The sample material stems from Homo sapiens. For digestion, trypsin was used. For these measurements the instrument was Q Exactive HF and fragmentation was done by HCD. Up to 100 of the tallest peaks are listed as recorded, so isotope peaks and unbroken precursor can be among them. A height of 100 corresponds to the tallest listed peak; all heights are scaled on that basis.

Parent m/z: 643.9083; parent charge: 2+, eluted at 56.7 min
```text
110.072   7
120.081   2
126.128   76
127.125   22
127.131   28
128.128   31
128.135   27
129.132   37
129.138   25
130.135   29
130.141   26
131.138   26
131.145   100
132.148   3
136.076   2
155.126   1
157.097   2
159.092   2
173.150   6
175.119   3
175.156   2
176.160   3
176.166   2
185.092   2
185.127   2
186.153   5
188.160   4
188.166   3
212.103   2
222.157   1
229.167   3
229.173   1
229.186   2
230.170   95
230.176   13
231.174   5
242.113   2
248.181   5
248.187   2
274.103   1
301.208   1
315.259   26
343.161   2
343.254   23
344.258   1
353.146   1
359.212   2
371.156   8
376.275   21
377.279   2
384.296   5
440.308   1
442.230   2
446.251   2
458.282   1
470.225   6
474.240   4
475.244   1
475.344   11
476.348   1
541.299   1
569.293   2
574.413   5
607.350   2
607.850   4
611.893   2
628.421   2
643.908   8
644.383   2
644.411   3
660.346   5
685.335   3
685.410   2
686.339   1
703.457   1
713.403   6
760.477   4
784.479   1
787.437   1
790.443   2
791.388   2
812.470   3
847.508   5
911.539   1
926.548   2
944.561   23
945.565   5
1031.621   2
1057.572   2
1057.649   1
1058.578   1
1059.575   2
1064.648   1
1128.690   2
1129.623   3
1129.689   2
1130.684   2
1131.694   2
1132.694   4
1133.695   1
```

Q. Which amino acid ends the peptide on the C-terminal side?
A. Lysine, written K.

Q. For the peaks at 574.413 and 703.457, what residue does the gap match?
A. For a gap of 129.044, the match is glutamate (E), with residue mass 129.043.

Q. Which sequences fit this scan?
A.
1) (tmt)-LPSGEVVK(tmt): 99%

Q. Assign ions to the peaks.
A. reporter ion at 126.128; reporter ion at 127.125; reporter ion at 127.131; reporter ion at 128.128; reporter ion at 128.135; reporter ion at 129.132; reporter ion at 129.138; reporter ion at 130.135; reporter ion at 130.141; reporter ion at 131.138; reporter ion at 131.145; reporter ion iso1 at 132.148; intact tag at 230.170; intact tag iso1 at 231.174; internal PSG at 242.113; internal SGE at 274.103; a1 at 315.259; b1 at 343.254; b1 iso1 at 344.258; internal PSGE at 371.156; y1 at 376.275; y1 iso1 at 377.279; b2 at 440.308; internal PSGEV at 470.225; y2 at 475.344; y2 iso1 at 476.348; internal PSGEVV at 569.293; y3 at 574.413; parent^2 at 643.908; parent^2 iso1 at 644.411; a5 at 685.410; y4 at 703.457; b5 at 713.403; y5 at 760.477; a6 at 784.479; b6 at 812.470; y6 at 847.508; b7 at 911.539; y7-H2O at 926.548; y7 at 944.561; y7 iso1 at 945.565

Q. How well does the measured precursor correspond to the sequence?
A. That is an error of +0.7 ppm, since the calculated m/z is 643.9078.